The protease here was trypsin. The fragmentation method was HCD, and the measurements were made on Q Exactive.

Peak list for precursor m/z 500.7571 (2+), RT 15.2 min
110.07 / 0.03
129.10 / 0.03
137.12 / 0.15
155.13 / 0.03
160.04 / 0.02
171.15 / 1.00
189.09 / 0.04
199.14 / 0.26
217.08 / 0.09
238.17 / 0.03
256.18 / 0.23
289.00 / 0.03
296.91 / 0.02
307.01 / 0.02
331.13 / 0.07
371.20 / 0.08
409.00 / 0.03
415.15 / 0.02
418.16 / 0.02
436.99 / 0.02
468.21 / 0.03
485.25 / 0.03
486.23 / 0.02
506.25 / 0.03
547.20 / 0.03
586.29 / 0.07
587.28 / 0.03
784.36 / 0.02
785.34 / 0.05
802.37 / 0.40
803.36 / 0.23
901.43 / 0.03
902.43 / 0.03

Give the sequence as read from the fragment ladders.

The precursor at m/z 500.7571 with charge 2+ has a neutral mass of 999.500 Da.

Reading the y ions from the C-terminus, with water plus a proton (19.018) as the start:
y1 155.13: +136.11 = K(+8.01)
y2 256.18: +101.05 = T
y3 371.20: +115.02 = D
y4 485.25: +114.05 = N
y5 586.29: +101.04 = T
y7 802.37: +216.08 = possibly D + T, or E + S
y8 901.43: +99.06 = V
Subtracting the last y ion from MH+: 99.08 = V

These steps get as far as VV<216.08>TNDTK[Label:13C(6)15N(2)], leaving the gaps open.

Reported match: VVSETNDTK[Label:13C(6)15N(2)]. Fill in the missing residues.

216.08 Da is SE, whose residues add up to 216.075.
Total: 999.496 Da calculated, 999.500 Da from the precursor.

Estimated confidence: firm
Ion assignments:
ion	m/z
y1-H2O	137.12
y1	155.13
a2	171.15
internal SE-CO	189.09
b2	199.14
internal SE	217.08
y2-H2O	238.17
y2	256.18
internal TND	331.13
y3	371.20
y4	485.25
y5	586.29
y7-H2O	784.36
y7-NH3	785.34
y7	802.37
y8	901.43